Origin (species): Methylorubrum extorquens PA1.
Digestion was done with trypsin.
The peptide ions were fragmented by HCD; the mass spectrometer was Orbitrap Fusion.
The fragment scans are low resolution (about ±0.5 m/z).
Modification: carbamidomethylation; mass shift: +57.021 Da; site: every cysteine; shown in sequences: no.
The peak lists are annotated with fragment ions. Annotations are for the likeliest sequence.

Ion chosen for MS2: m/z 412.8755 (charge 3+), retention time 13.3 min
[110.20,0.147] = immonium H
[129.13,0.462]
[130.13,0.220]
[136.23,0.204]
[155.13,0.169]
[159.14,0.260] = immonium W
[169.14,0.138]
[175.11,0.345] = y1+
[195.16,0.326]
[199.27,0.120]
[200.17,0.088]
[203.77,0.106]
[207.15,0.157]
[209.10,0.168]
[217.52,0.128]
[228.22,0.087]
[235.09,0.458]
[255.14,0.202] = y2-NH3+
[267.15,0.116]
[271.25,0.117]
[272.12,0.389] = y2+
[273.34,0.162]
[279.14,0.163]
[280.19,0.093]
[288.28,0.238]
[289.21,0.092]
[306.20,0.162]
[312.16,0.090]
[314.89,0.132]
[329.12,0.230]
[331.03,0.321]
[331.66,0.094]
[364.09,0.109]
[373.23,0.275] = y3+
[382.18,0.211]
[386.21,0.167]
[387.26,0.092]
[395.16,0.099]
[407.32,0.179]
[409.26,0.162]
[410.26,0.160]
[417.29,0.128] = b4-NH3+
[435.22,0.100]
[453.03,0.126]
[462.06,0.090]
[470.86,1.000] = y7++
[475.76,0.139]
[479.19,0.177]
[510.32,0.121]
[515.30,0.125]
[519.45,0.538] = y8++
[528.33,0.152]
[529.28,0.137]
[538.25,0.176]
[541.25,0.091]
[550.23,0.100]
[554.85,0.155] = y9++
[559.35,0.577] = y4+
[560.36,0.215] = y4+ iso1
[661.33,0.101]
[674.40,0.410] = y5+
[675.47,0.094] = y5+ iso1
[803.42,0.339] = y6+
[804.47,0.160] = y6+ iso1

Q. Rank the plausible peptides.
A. KAPHEDWTPR
Estimated probability: 0.99

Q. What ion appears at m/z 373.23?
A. Peak at m/z 373.23, assigned y3+: the last 3 residues (TPR), charge 1+.

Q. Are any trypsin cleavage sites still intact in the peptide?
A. Number missed: 1, directly after K1.